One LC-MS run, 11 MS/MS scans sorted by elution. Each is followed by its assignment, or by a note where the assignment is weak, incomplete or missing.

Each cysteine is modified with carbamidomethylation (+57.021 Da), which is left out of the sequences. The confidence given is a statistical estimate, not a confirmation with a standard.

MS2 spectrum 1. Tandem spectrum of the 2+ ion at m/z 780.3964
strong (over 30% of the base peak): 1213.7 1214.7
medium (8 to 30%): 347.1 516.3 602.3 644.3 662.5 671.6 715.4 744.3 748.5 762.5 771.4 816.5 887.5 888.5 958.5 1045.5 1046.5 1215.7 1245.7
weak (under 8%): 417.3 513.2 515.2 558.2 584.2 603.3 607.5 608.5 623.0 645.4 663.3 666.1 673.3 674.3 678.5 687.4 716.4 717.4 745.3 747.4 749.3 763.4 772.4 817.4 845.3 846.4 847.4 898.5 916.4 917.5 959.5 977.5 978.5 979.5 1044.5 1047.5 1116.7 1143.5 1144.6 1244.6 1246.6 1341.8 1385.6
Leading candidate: M(+15.99)AQPASAATAGAVELR [almost certain]
Calculated monoisotopic mass: 1558.7773 Da | Mass error: +0.6 ppm | From protein: Uncharacterized protein (CHLRE_07g352000v5, A0A2K3DLE7) | Neutral mass: 1558.778 Da | Residues the ladder does not order: M1-A2, G11-A12, E14-L15
Matched peaks:
ion	m/z
y13	1213.7
y13 isotope	1214.7
b3	347.1
y6	644.3
precursor-H2O 2+	771.4
y11	1045.5
y9	887.5
y10	958.5
y14 2+	671.6
y8	816.5
y7	715.4
b6	602.3
y14-H2O 2+	662.5
y11 isotope	1046.5
y9 isotope	888.5
y4	516.3
b8	744.3
b7	673.3
a14	1244.6
b13	1143.5
y3	417.3
b10	916.4
y13 2+	607.5
y10 isotope	959.5
b12	1044.5
b5	515.2
y7 isotope	716.4
b6 isotope	603.3
b9	845.3
b10-H2O	898.5
y12	1116.7
y14	1341.8
b8 isotope	745.3
b13 isotope	1144.6
b15	1385.6
b6-H2O	584.2
b7 isotope	674.3

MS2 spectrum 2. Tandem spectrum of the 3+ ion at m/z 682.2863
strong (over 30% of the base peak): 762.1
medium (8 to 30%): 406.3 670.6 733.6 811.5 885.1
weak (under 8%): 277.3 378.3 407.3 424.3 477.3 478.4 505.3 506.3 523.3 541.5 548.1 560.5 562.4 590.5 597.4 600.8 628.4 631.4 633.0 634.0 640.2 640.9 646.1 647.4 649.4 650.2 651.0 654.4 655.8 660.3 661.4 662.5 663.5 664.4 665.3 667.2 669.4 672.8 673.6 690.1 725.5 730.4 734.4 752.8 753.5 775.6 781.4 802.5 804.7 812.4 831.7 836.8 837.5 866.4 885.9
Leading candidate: EFFVGSVCNYCTHHCK [highly likely]
Calculated monoisotopic mass: 2043.8390 Da | Mass error: -0.9 ppm | From protein: UspA domain-containing protein (CHLRE_12g542350v5, A8IXZ2) | Neutral mass: 2043.837 Da | Residues the ladder does not order: E1-F2, C8-K16
Matched peaks:
ion	m/z
y12 2+	762.1
y13 2+	811.5
y14 2+	885.1
b3-H2O	406.3
y11 2+	733.6
b4-H2O	505.3
y5-H2O	664.4
y9 2+	640.2
y10 2+	690.1
b5-H2O	562.4
b3-H2O isotope	407.3
b4-H2O isotope	506.3

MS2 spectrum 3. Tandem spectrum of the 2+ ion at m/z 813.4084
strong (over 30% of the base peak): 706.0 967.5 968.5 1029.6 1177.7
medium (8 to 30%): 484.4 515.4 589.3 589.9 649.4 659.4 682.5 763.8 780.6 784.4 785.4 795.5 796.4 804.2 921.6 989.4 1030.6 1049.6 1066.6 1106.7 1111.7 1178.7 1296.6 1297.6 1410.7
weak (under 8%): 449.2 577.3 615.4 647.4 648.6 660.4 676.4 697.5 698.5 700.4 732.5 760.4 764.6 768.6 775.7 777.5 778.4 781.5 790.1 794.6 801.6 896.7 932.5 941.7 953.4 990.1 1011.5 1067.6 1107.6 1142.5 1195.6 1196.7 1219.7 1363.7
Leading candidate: VYGEPIPGHVLCER [highly likely]
Calculated monoisotopic mass: 1624.8032 Da | Mass error: -0.6 ppm | From protein: Proteasome subunit alpha type-3 (CHLRE_14g619550v5, A8HP17) | Neutral mass: 1624.802 Da | Residues the ladder does not order: G3-E4, P5-I6, P7-H9, L11-R14
Matched peaks:
ion	m/z
y8	967.5
y10	1177.7
y8 isotope	968.5
b8-H2O or y6-H2O	795.5
y8 2+	484.4
y10 isotope	1178.7
b6	659.4
y12 2+	682.5
y10 2+	589.3
b10	1049.6
y13 2+	763.8
y4	577.3
b9-H2O	932.5
b4	449.2
y5	676.4
b6 isotope	660.4
y12	1363.7

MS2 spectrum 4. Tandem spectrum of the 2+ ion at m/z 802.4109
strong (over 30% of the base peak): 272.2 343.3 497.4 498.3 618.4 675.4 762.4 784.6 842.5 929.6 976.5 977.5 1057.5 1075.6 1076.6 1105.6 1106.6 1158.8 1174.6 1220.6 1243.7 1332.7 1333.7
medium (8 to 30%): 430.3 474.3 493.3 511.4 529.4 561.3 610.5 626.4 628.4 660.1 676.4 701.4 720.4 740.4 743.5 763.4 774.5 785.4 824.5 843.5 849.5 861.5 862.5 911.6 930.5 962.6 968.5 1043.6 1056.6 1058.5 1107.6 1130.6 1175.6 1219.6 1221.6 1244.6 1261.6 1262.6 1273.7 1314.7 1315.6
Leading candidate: SGSVVVVDVSGGSMAPR [almost certain]
Calculated monoisotopic mass: 1602.8036 Da | Mass error: +2.3 ppm | Neutral mass: 1602.807 Da | Residues the ladder does not order: S1-V4, P16-R17
Matched peaks:
ion	m/z
y7	675.4
y8	762.4
y10	976.5
b15	1332.7
y11	1075.6
y12	1174.6
b15 isotope	1333.7
b10	929.6
y6	618.4
y10 isotope	977.5
b14-H2O	1243.7
y11 isotope	1076.6
y3	343.3
b9	842.5
y2	272.2
y9	861.5
y5	561.3
y12 isotope	1175.6
b8	743.5
b7	628.4
y8 isotope	763.4
b6	529.4
y7 isotope	676.4
b6-H2O	511.4
b15-H2O	1314.7
b14-H2O isotope	1244.6
b10-H2O	911.6
b14	1261.6
y13	1273.7
b9-H2O	824.5
b12	1043.6
y4	474.3
b14 isotope	1262.6
b13	1130.6
b11-H2O	968.5
b5	430.3
b10 isotope	930.5
b15-H2O isotope	1315.6
y9 isotope	862.5

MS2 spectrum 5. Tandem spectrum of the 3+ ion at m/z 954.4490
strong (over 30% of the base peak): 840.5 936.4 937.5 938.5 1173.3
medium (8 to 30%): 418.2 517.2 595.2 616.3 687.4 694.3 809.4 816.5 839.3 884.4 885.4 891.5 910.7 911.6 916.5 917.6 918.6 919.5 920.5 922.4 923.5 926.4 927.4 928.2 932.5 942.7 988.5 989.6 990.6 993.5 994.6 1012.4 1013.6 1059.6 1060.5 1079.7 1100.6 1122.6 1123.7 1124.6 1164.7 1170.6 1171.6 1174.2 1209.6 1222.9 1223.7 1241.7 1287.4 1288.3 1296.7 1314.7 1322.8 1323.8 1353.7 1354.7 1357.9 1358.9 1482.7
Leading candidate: QQLEEQQQSAADGSSSQAATEAVVEAAK [highly likely]
Calculated monoisotopic mass: 2860.3323 Da | Mass error: -2.5 ppm | From protein: GRIP domain-containing protein (CHLRE_09g398808v5, A0A2K3DEU8) | Neutral mass: 2860.325 Da | Residues the ladder does not order: Q1-Q7, S9-A10, D12-Q17, A27-K28
Matched peaks:
ion	m/z
b18 2+	937.5
b23 2+	1173.3
y10	988.5
y9	917.6
b24 2+	1222.9
y11	1059.6
y7	687.4
y5	517.2
b22 2+	1123.7
b8	1012.4
b7	884.4
b26 2+	1322.8
b10	1170.6
b11	1241.7
y11 isotope	1060.5
y4	418.2
y6	616.3
b25 2+	1287.4
y8	816.5
b8 isotope	1013.6
y9 isotope	918.6
b7 isotope	885.4
b10 isotope	1171.6

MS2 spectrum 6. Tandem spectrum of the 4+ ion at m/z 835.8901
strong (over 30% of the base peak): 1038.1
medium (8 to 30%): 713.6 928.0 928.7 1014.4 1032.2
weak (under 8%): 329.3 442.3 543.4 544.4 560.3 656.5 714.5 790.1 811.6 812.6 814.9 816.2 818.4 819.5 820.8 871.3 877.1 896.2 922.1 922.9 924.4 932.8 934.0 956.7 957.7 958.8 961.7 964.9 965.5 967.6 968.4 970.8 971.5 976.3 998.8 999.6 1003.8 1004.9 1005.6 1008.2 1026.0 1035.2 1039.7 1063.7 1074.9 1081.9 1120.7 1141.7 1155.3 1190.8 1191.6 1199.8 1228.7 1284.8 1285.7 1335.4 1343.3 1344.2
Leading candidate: VMAEEPDFLTSDGSDHQHDSSVGSVGLTLPGR [highly likely]
Calculated monoisotopic mass: 3339.5314 Da | Mass error: -0.0 ppm | Neutral mass: 3339.531 Da | Residues the ladder does not order: V1-E5, P6-L9, T10-V22, G23-V25, P30-R32
Matched peaks:
ion	m/z
y27 3+	928.0
y7	713.6
y5	543.4
y7 isotope	714.5
y10	956.7
y4	442.3
y6	656.5
y3	329.3
y23 2+	1155.3
b5	560.3
y10 isotope	957.7
y5 isotope	544.4

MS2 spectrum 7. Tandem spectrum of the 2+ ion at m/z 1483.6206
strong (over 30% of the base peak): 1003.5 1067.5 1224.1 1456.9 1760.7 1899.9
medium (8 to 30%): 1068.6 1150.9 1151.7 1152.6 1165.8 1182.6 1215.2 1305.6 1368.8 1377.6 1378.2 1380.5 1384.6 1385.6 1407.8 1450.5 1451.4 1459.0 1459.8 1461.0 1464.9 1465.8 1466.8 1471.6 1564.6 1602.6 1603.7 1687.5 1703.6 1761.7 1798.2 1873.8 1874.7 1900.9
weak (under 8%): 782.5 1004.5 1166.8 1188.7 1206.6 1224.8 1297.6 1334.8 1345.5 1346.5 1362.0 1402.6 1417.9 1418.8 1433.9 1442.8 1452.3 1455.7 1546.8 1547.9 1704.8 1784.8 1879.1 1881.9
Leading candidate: VLGSYPMDTELGTMSSDDPGMM(+15.99)QNMSR [about even]; VLGSYPMDTELGTMSSDDPGMMQNM(+15.99)SR [less likely]; VLGSYPMDTELGTMSSDDPGM(+15.99)MQNMSR [less likely]
The site of the modification is ambiguous.
From protein: Uncharacterized protein (CHLRE_06g261800v5, A0A2K3DMS7) | Neutral mass: 2965.227 Da
Matched peaks under the best match:
ion	m/z
y9	1067.5
y16	1760.7
y22 2+	1224.1
b18	1899.9
y9 isotope	1068.6
b18 isotope	1900.9
y10	1182.6
y12	1384.6
y22-H2O 2+	1215.2
y17	1873.8
y14	1602.6
y25 2+	1377.6
y12 isotope	1385.6
y15	1703.6
y23 2+	1305.6
b15-H2O	1564.6
y17 isotope	1874.7
y16 isotope	1761.7
y13	1471.6
y14 isotope	1603.7
b17	1784.8
b11-H2O	1188.7
b11	1206.6
b18-H2O	1881.9
y6	782.5
y11	1297.6
y15 isotope	1704.8

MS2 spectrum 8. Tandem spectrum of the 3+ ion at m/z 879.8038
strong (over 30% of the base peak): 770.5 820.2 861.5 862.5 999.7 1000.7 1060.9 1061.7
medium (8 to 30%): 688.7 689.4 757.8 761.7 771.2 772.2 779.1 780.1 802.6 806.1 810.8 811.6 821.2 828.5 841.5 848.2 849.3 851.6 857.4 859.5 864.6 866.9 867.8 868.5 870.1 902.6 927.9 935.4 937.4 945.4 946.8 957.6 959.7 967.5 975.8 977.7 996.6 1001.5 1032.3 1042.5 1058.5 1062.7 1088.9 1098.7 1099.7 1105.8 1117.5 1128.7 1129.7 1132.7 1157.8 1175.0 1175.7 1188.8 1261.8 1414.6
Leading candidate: GVNGQLGHGAEQDLYVPTLLLSLSR [more likely than not]
Neutral mass: 2636.390 Da
Matched peaks:
ion	m/z
b16 2+	820.2
y9	999.7
b15 2+	770.5
y9 isotope	1000.7
y10	1098.7
b21 2+	1088.9
b20 2+	1032.3
y11	1261.8
b19 2+	975.8
y10 isotope	1099.7
b17 2+	868.5
b23 2+	1188.8
y8	902.6

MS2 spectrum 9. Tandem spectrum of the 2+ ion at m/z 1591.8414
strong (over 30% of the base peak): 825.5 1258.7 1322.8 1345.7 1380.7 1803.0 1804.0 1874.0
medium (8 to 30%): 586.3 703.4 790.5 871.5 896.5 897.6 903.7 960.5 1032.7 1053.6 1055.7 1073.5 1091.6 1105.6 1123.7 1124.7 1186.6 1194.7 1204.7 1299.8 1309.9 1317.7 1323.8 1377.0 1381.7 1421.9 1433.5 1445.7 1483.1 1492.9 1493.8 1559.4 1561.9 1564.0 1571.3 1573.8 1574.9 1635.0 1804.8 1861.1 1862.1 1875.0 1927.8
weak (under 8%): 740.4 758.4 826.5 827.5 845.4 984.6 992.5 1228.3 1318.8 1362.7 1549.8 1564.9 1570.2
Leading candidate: MWLPQLAAAAAGQAPAAAAVGAAGAVAPAAPGEGVK [highly likely]
Calculated monoisotopic mass: 3181.6706 Da | Mass error: -0.8 ppm | From protein: OCRE domain-containing protein (CHLRE_04g221350v5, A0A2K3DUA0) | Neutral mass: 3181.668 Da | Residues the ladder does not order: M1-W2, P4-A10, A11-Q13, P15-A16, G21-A22, G24-V26, P28-A30, P31-K36
Matched peaks:
ion	m/z
y22	1803.0
y23	1874.0
y22 isotope	1804.0
y9	825.5
b14	1380.7
y16	1322.8
y10	896.5
y18	1492.9
y33 2+	1377.0
y23 isotope	1875.0
b20	1861.1
y19	1564.0
y6	586.3
y17	1421.9
y13-H2O	1105.6
b14 isotope	1381.7
y14	1194.7
y13	1123.7
b20 isotope	1862.1
y16 isotope	1323.8
y10 isotope	897.6
b10	1053.6
y20	1635.0
y34 2+	1433.5
y18 isotope	1493.8
y24-H2O 2+	992.5
y9 isotope	826.5
y19 isotope	1564.9
b14-H2O	1362.7

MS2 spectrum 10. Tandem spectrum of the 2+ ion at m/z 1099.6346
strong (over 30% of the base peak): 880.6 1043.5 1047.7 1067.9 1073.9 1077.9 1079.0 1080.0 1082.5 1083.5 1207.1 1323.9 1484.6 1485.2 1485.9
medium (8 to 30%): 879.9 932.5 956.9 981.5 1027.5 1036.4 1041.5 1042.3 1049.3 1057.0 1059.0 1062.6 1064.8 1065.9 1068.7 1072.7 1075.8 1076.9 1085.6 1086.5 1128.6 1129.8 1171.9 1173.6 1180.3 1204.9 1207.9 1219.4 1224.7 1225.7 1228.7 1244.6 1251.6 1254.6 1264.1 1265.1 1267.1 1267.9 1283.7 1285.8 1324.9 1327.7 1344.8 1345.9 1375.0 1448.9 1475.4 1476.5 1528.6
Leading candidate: unassigned
Neutral mass: 2197.255 Da

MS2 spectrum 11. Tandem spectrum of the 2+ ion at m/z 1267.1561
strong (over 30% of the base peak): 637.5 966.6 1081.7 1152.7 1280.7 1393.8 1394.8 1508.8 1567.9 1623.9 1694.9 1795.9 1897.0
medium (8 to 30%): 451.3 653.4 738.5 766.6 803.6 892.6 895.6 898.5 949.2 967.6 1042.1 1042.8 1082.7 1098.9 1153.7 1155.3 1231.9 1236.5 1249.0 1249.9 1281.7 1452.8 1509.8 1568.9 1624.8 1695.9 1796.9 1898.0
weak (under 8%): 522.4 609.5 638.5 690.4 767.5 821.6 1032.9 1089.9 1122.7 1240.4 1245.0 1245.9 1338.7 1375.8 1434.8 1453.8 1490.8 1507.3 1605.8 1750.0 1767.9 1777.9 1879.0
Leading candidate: (-17.03)-QLILWTTADDLKADAEIMTVFR [almost certain]
Calculated monoisotopic mass: 2532.2934 Da | Mass error: +1.7 ppm | From protein: Protein disulfide-isomerase (PDI, O48949) | Neutral mass: 2532.298 Da | Residues the ladder does not order: Q1-L2, T19-R22
Matched peaks:
ion	m/z
y10	1152.7
y12	1393.8
y8	966.6
y17	1897.0
y14	1623.9
y13	1508.8
y16	1795.9
y15	1694.9
y9	1081.7
y11	1280.7
b5	637.5
b14	1567.9
y12 isotope	1394.8
y17 isotope	1898.0
y19 2+	1098.9
y10 isotope	1153.7
y14 isotope	1624.8
y16 isotope	1796.9
y13 isotope	1509.8
y17 2+	949.2
y6	766.6
y18 2+	1042.1
y15 isotope	1695.9
b13	1452.8
y11 isotope	1281.7
b14 isotope	1568.9
y5	653.4
y7	895.6
b4	451.3
y8 isotope	967.6
y14-H2O 2+	803.6
b8-H2O	892.6
y9 isotope	1082.7
y20 2+	1155.3
b6	738.5
y16 2+	898.5
y4	522.4
y17-H2O	1879.0
b7-H2O	821.6
y16-H2O	1777.9
b16	1767.9
b5 isotope	638.5
y19-H2O 2+	1089.9
b13 isotope	1453.8
a5	609.5
b13-H2O	1434.8
y6 isotope	767.5
y14-H2O	1605.8
y13-H2O	1490.8
b10-H2O	1122.7
b16-H2O	1750.0
y12-H2O	1375.8

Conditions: The sample under study is from Chlamydomonas reinhardtii. Digestion protease: trypsin. Fragmentation method: CID. MS2 resolution: low (0.5 m/z tolerance).